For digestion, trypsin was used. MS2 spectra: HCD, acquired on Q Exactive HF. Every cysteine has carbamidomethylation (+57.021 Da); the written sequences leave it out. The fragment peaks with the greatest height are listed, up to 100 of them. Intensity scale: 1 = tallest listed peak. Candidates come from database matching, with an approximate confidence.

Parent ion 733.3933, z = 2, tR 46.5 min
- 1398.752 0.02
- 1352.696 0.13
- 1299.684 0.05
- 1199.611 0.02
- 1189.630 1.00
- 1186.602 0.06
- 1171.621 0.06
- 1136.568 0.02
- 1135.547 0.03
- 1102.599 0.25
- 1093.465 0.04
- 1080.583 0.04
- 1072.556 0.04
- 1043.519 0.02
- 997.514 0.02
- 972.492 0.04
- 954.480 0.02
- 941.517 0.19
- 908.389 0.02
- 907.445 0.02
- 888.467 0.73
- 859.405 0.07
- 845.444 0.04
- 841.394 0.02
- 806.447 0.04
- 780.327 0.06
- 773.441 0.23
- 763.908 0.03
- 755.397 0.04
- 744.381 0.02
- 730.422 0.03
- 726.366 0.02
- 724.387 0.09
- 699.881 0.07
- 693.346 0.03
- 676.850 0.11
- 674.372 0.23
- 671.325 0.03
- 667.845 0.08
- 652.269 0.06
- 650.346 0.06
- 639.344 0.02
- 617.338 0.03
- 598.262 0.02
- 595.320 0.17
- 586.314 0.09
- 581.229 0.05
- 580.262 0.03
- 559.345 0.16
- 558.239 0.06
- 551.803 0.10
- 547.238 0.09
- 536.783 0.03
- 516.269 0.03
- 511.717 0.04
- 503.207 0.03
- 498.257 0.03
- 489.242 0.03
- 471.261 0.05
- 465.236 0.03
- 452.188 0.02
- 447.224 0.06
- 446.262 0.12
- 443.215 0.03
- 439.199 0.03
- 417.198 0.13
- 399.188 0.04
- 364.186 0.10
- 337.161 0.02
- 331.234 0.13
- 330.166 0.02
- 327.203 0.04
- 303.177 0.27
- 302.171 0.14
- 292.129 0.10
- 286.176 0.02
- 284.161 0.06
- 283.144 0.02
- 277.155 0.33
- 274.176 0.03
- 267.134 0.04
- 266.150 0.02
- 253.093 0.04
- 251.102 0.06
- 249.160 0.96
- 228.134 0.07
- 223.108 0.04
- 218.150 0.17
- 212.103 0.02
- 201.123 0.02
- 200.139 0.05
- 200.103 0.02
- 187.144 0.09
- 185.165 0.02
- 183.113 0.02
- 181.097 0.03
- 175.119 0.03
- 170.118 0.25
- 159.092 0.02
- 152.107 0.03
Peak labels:
y2-H2O 200.14
y2-NH3 201.12
y2 218.15
int(YS-CO) 223.11
a2 249.16
int(YS) 251.10
int(SK(+86.04)-CO) 274.18
b2 277.16
int(SK(+86.04)-H2O) 284.16
int(SK(+86.04)) 302.17
int(K(+86.04)D) 330.17
y3 331.23
b3 364.19
int(SK(+86.04)D-H2O) 399.19
int(SK(+86.04)D) 417.20
int(DVDL) 443.22
y4 446.26
int(YSK(+86.04)-H2O) 447.22
int(YSK(+86.04)) 465.24
int(SK(+86.04)DV) 516.27
y9++ 551.80
y5 559.35
int(YSK(+86.04)D) 580.26
y10-H2O++ 586.31
y10++ 595.32
y11-H2O++ 667.85
y6 674.37
y11++ 676.85
b5 693.35
p-H2O++ 724.39
y7 773.44
y8 888.47
b7 907.45
y9 1102.60
b9 1135.55
y10-H2O 1171.62
y10 1189.63
y11 1352.70
Peptide call: IYSK(+86.04)DVDLDIAK (probable)
Chemical formula: C66H108N14O23
Precursor error: +0.6 ppm
Backbone bonds with an ion: 10 of 11
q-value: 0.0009
Neutral mass: 1464.772 Da
Order not shown by the fragments: A11-K12